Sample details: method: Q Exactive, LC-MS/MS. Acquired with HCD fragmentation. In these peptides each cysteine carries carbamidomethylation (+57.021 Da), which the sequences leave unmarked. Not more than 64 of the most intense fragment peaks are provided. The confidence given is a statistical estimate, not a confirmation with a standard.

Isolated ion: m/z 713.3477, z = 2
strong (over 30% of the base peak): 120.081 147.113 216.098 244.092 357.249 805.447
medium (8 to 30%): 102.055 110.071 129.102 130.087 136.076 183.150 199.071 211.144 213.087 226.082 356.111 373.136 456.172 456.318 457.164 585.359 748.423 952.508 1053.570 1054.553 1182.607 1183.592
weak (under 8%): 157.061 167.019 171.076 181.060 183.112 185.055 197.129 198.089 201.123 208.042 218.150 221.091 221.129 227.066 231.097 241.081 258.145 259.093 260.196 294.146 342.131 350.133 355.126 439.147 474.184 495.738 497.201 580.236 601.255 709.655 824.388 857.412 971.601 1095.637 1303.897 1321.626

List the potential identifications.
NEETFGYEVPIK
Confidence: secure
Other possibilities: none

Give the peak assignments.
357.249 is y3, 244.092 is b2, 805.447 is y7, 216.098 is a2, 147.113 is y1, 120.081 is imm. F, 952.508 is y8, 1053.570 is y9, 373.136 is b3, 1182.607 is y10, 226.082 is b2-H2O, 129.102 is y1-H2O, 102.055 is imm. E, 456.318 is y4, 130.087 is y1-NH3, 136.076 is imm. Y, 211.144 is PI internal, 183.150 is PI-CO internal, 213.087 is ET-H2O internal, 585.359 is y5, 456.172 is b4-H2O, 356.111 is b3-NH3, 748.423 is y6, 457.164 is b4-NH3, 260.196 is y2, 474.184 is b4, 350.133 is GYE internal, 227.066 is b2-NH3, 197.129 is VP internal, 221.091 is GY internal, 231.097 is ET internal, 497.201 is FGYE internal, 241.081 is EE-H2O internal, 355.126 is b3-H2O, 259.093 is EE internal

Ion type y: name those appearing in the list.
y1, y2, y3, y4, y5, y6, y7, y8, y9 and y10.

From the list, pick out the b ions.
b2, b3 and b4.

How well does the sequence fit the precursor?
The theoretical m/z is 713.3485, which gives an error of -1.1 ppm.